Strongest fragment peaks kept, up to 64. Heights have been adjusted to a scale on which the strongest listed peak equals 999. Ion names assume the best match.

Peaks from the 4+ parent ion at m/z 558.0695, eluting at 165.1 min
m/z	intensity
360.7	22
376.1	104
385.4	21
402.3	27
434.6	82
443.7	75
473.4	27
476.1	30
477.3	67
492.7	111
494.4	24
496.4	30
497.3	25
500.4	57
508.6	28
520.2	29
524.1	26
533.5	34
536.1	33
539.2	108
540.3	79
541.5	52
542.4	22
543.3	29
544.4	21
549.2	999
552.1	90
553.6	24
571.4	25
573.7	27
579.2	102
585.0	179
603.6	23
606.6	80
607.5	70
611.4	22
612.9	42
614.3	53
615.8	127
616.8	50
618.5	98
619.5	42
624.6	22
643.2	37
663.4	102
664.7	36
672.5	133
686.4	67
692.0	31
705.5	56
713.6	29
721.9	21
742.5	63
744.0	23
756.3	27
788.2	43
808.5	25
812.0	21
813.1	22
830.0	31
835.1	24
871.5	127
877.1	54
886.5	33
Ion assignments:
  549.2 b8++
  672.5 y9++
  615.8 y8++
  376.1 y1+
  663.4 y9-H2O++
  606.6 y3+
  477.3 y2+
  686.4 b4+
  571.4 b3+
Best candidate: [TMT6plex]-DLLDTVLPHLYNETK[TMT6plex]
Match confidence: near certain, 99%
Modified residues: a TMT 6/10/11-plex tag on the N-terminus and a TMT 6/10/11-plex tag on K15
Formula: C96[13C]8H167N21[15N]2O30
Error: +1.4 ppm
Matched intensity: 40%
Cleavages seen: 8 of 14
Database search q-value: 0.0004
Protein: Cullin-associated NEDD8-dissociated protein 1 (CAND1, Q86VP6)
Position in protein: 1043-1057
Species: Homo sapiens
Order taken from the database: D1-L3, T5-V6, H9-N12

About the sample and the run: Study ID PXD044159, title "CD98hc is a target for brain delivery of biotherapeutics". The sample derives from Homo sapiens. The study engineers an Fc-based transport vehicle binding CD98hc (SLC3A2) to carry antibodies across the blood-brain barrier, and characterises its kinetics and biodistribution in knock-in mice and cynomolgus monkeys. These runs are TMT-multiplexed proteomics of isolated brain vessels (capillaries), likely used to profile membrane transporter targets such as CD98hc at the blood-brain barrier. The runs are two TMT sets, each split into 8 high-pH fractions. Cleaved with trypsin. Instrument and fragmentation method: Orbitrap Fusion, CID. Low-resolution MS/MS; allow 0.5 m/z on fragment masses.